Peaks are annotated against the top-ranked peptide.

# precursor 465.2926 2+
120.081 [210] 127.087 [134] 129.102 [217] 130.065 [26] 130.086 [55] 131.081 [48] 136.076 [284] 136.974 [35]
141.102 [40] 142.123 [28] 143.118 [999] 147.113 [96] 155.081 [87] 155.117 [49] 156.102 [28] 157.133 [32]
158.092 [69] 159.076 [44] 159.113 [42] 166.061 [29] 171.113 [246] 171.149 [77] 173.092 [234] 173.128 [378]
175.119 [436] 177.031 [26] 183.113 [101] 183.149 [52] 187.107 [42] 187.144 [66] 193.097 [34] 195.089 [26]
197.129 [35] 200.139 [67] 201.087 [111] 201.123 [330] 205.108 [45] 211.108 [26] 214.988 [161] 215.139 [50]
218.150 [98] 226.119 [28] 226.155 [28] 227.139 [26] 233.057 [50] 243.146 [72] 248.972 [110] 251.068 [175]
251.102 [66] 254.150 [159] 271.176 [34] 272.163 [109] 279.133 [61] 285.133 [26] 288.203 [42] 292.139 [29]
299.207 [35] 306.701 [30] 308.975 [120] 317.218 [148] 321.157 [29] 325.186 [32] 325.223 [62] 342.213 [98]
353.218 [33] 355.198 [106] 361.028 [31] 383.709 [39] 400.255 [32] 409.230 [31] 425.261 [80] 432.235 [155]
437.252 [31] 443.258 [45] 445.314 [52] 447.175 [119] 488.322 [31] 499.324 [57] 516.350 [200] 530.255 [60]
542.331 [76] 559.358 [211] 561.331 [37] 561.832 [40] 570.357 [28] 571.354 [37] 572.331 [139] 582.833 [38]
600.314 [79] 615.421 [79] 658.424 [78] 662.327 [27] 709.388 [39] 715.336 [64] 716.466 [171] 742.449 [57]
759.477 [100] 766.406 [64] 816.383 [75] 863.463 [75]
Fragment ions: 147.113 y1, 218.150 y2, 317.218 y3, 488.322 y4, 559.358 y5, 658.424 y6, 759.477 y7, 171.113 b2, 272.163 b3, 129.102 y1-H2O, 130.086 y1-NH3, 200.139 y2-H2O, 201.123 y2-NH3, 299.207 y3-H2O, 542.331 y5-NH3, 742.449 y7-NH3, 254.150 b3-H2O, 353.218 b4-H2O, 143.118 a2, 342.213 internal-VAK(carb), 443.258 internal-TVAK(carb)
Suggested sequence: GITVAK(carb)VAK, 90%
Modifications: carbamylation on K6; Chemical formula: C41H76N12O12; Monoisotopic mass: 928.5706 Da; Bonds covered: 7 of 8; Species: Salpingoeca rosetta; Observed mass: 928.571 Da; Residues whose order the peaks leave open: G1-I2

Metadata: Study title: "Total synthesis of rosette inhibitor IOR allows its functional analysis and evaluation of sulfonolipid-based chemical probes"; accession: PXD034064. Cleaved with trypsin.